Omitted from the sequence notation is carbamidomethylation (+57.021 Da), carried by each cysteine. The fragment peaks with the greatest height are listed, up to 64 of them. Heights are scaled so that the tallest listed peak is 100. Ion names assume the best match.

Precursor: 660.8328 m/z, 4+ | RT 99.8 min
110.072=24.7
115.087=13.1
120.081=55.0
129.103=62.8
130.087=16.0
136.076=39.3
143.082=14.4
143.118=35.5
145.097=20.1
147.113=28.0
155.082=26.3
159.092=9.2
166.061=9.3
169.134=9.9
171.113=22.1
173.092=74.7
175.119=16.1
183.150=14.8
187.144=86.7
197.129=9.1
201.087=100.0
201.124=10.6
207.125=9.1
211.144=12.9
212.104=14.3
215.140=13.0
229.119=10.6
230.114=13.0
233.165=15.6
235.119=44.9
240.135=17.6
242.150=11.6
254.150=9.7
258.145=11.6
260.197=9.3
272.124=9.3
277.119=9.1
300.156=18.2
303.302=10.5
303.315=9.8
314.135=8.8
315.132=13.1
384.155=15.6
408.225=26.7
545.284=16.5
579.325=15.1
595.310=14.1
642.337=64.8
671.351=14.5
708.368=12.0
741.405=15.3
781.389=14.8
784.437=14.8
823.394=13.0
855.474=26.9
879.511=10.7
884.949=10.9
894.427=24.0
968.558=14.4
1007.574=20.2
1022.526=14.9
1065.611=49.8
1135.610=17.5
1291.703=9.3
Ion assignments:
y_1 +K 147.11
y_3 +FN 408.23
y_4 +H 545.28
y_5 +P 642.34
y_6 +V 741.41
b_2 +AE 201.09
b_3 +V 300.16
y_1-H2O 129.10
y_1-NH3 130.09
a_2 173.09
int. VAA 242.15
int. AAE 272.12
immonium H 110.07
immonium F 120.08
Match: AEVAAEFLNDRVPNCNVVPHFNK - fairly high
PTMs: only the fixed ones; Molecular formula: C116H178N34O35S; Mass error: +4.0 ppm; Bond coverage: 7 of 22; Species: Mus musculus; Order not fixed by the main ion series: A1-E2, A4-V17, F21-N22
Probably co-isolated: TIAQDYGVLKADEGISFR, charge 3, m/z 661.68; its peaks: y_1 175.12, b_2 215.14, y_5 579.33, y_6 708.37, y_7 823.39, y_9 1022.53, y_10 1135.61, y_12 1291.70

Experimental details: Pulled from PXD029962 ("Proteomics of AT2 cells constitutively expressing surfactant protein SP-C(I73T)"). The sample was sourced from Mus musculus. Proteomic comparison of isolated lung alveolar type 2 cells from postnatal day 21 mice. Mice carry the surfactant protein C I73T knock-in mutation, with or without AT2-specific Emc3 deletion, and are compared with controls. The aim is to see how Emc3 loss changes the proteome altered by the mutation. The sample: strain: C57BL/6J; material: isolated lung alveolar type 2 cells; genotype: Sftpc I73T knock-in with Emc3 deletion in AT2 cells (I73T/CreERT;Emc3 flox/flox). Protein cleavage by trypsin. Fragmentation: HCD; instrument: Q Exactive HF.